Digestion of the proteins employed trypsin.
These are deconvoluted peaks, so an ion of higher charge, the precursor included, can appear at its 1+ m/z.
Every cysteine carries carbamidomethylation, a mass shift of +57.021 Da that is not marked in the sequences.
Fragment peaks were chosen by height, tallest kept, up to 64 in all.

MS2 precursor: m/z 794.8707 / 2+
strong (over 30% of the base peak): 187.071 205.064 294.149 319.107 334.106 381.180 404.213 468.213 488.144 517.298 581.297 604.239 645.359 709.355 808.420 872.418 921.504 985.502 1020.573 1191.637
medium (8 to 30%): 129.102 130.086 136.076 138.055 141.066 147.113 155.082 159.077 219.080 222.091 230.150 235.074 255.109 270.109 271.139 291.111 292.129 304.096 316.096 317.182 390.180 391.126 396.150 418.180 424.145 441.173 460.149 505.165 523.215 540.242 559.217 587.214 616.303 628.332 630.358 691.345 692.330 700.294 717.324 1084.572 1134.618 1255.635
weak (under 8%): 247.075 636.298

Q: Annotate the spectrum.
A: 129.102 is y1-H2O, 130.086 is y1-NH3, 136.076 is Y immonium, 147.113 is y1, 159.077 is a2, 187.071 is b2, 205.064 is M(ox)G internal, 219.080 is AM(ox) internal, 230.150 is y2-CH4SO, 235.074 is SM(ox) internal, 270.109 is b3-CH4SO, 271.139 is GNV internal, 292.129 is YQ internal, 294.149 is y2, 316.096 is b3-H2O, 317.182 is y3-CH4SO, 319.107 is M(ox)GN internal, 334.106 is b3, 381.180 is y3, 391.126 is b4, 404.213 is y4-CH4SO, 441.173 is b5-CH4SO, 468.213 is y4, 488.144 is b5-NH3, 517.298 is y5-CH4SO, 540.242 is b6-CH4SO, 581.297 is y5, 587.214 is b6-NH3, 604.239 is b6, 645.359 is y6-CH4SO, 691.345 is y6-H2O, 692.330 is y6-NH3, 700.294 is b7-NH3, 709.355 is y6, 717.324 is b7, 808.420 is y7-CH4SO, 872.418 is y7, 921.504 is y8-CH4SO, 985.502 is y8, 1020.573 is y9-CH4SO, 1084.572 is y9, 1134.618 is y10-CH4SO, 1191.637 is y11-CH4SO, 1255.635 is y11

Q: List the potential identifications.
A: DAM(ox)GNVLYQLSSM(ox)K
Confidence in the match: 0.99
Close rivals: none close